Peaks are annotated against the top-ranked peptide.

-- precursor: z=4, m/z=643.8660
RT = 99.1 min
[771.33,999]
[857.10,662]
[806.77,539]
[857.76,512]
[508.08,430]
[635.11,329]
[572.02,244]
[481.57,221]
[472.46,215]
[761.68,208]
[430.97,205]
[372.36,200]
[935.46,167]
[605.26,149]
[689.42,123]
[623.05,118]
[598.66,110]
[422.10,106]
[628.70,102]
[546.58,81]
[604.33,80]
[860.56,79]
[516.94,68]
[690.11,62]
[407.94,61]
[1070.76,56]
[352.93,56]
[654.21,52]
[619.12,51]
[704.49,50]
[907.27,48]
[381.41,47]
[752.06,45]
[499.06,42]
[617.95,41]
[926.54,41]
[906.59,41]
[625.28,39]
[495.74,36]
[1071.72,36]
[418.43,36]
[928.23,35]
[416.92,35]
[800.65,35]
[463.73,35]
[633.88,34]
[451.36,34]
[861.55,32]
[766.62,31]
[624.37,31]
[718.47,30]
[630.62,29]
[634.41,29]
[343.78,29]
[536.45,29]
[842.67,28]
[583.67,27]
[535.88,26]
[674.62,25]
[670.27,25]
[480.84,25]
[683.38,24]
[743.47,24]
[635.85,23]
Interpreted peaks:
y5: 605.26
y6 +L: 718.47
y10: 1070.76
y12^2 +VH: 654.21
y13^2 +A: 689.42
y14^2 +Y: 771.33
y15^2 +A: 806.77
y16^2 +T: 857.10
y16^3: 572.02
y17^2 +V: 906.59
y18^2 +G: 935.46
b1 +(+304.21)-L: 418.43
b2 +Q: 546.58
b4 +GT: 704.49
b5 +G: 761.68
b6 +V: 860.56
b7^2 +T: 481.57
b9^2 +AY: 598.66
b12^2 +AVH: 752.06
b16^2: 928.23
y3-17: 372.36
b6^2 or y12-17^3: 430.97
b6 isotope: 861.55
y10 isotope: 1071.72
Candidate peptides:
- (+304.21)-LQGTGVTAYAVHPGVVLSEITR	99%
Mods: a TMTpro tag on the N-terminus | Chemical formula: C109[13C]7H191N29[15N]2O34 | Precursor mass error: +0.1 ppm | Share of listed intensity explained: 59% | Bonds covered: 12 of 21 | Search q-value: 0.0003 | Species: Mus musculus | Observed mass: 2571.435 Da

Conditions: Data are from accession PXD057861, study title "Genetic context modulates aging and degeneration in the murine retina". Sample from Mus musculus. Recorded for this sample: material: retina; mixed conditions: nine mouse strains at 4, 12 and 18 months, both sexes, plus pooled carrier channel. The peptides come from proteins digested with trypsin. Run on Orbitrap Eclipse, fragmented with CID. MS2 resolution: low (0.5 m/z tolerance).